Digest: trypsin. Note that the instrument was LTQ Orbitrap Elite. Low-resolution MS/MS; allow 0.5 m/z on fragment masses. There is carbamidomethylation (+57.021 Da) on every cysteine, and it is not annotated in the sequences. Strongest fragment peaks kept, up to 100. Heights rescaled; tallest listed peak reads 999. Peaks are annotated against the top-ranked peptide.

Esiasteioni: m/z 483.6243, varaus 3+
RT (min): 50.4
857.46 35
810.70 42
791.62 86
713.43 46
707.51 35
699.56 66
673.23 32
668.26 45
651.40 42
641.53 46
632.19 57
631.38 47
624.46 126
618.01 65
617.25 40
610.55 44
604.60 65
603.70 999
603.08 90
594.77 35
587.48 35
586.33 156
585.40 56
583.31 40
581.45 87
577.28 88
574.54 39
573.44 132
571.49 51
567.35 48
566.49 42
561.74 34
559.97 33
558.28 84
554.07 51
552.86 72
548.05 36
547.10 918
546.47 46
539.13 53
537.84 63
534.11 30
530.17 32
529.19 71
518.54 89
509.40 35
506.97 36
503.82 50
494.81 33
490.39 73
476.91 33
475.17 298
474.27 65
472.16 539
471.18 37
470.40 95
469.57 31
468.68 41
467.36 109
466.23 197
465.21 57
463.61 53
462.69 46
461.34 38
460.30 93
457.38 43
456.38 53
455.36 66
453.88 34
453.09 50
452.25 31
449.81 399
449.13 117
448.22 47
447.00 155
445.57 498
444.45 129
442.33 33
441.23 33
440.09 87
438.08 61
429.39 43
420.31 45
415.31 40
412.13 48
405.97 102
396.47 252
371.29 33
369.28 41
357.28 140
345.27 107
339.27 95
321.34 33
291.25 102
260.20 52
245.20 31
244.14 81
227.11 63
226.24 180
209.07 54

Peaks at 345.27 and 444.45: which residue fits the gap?
The step is 99.18; valine (V) has residue mass 99.07 and matches it.

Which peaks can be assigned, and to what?
y11(2+) 603.70 | y10(2+) 547.10 | y12(3+) 445.57 | y7(2+) 396.47 | b2-H2O 226.24 | y8(2+) 447.00 | b3 357.28 | y4 444.45 | y3 345.27 | y5(2+) 291.25 | b4 470.40 | y5 581.45 | y7 791.62 | b2 244.14

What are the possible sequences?
* DKLLSTPLHVAVR	confident, 99%

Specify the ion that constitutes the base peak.
m/z 603.70 corresponds to y11(2+), i.e. the last 11 residues (LLSTPLHVAVR), charge 2+.